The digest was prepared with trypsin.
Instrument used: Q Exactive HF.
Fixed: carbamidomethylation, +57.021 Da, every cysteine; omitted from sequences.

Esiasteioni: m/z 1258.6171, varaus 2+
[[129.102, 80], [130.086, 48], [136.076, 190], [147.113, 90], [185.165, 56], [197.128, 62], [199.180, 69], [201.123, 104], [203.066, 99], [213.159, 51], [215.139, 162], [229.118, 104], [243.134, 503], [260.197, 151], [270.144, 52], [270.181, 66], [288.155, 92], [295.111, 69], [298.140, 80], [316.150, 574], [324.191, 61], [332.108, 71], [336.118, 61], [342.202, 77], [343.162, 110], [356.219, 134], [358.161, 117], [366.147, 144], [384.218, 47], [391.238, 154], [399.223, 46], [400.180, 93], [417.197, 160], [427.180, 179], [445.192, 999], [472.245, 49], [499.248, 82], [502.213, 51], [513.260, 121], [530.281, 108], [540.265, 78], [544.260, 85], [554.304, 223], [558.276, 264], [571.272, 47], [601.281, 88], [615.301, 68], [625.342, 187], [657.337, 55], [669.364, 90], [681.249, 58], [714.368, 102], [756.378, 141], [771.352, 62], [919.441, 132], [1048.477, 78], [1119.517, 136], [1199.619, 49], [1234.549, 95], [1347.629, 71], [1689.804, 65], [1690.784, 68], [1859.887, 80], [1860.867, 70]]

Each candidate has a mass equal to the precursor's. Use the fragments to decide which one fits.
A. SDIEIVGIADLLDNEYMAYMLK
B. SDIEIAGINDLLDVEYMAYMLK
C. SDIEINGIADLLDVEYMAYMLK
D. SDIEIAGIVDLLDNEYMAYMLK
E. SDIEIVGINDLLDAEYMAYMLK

The answer is SDIEIVGINDLLDAEYMAYMLK, option E.

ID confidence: firm, 99%
Peaks accounted for:
445.192: b4
316.150: b3
243.134: internal-IE
558.276: b5
554.304: y4
136.076: imm. Y
625.342: y5
427.180: b4-H2O
215.139: internal-IE-CO
417.197: a4
391.238: y3
260.197: y2
366.147: internal-YMA
756.378: y6
1119.517: y9
356.219: internal-IEI
919.441: y7
358.161: internal-DIE
343.162: internal-IND
530.281: a5
229.118: internal-DI
201.123: internal-DI-CO
714.368: b7
203.066: b2
1234.549: y10
400.180: internal-GIND
288.155: a3
147.113: y1
1859.887: y16
129.102: y1-H2O
298.140: b3-H2O
1048.477: y8
540.265: b5-H2O
342.202: internal-EIV
1347.629: y11
295.111: internal-YM
270.181: internal-IVG
1689.804: y14
324.191: internal-EIV-H2O
185.165: internal-IV-CO
657.337: b6
213.159: internal-IV
130.086: y1-NH3
399.223: internal-EIVG